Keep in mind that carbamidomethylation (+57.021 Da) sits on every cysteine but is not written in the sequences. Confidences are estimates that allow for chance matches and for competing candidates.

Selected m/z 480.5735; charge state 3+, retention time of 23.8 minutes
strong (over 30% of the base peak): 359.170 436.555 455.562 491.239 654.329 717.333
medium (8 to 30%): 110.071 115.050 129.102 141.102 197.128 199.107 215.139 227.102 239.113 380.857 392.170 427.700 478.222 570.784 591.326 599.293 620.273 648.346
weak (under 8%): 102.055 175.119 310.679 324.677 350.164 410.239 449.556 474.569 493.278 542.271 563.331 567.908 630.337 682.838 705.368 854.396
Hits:
1) ELK[GG]THPEVCGR, 99%
Formula: C59H98N20O20S
Calculated monoisotopic mass: 1438.6987 Da
Error: -0.0 ppm
Backbone bonds with an ion: 7 of 10
What each peak is:
a1: 102.055
Imm-H: 110.071
y1: 175.119
internal PE-CO: 199.107
a2: 215.139
internal PE: 227.102
internal TH: 239.113
y6-H2O++: 350.164
y6++: 359.170
y3: 392.170
y7++: 427.700
parent-H2O+++: 474.569
y8++: 478.222
y4: 491.239
y9++: 599.293
b5-H2O: 705.368
y6: 717.333
y7: 854.396

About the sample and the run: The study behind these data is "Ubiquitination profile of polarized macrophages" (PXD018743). The sample was taken from Mus musculus. Experimental condition: material: macrophages; treatment: vehicle (PBS); extract: K-ε-GG ubiquitin remnant peptide enrichment. The protein sample was treated with trypsin for digestion. MS instrument: Q Exactive | fragmentation: HCD.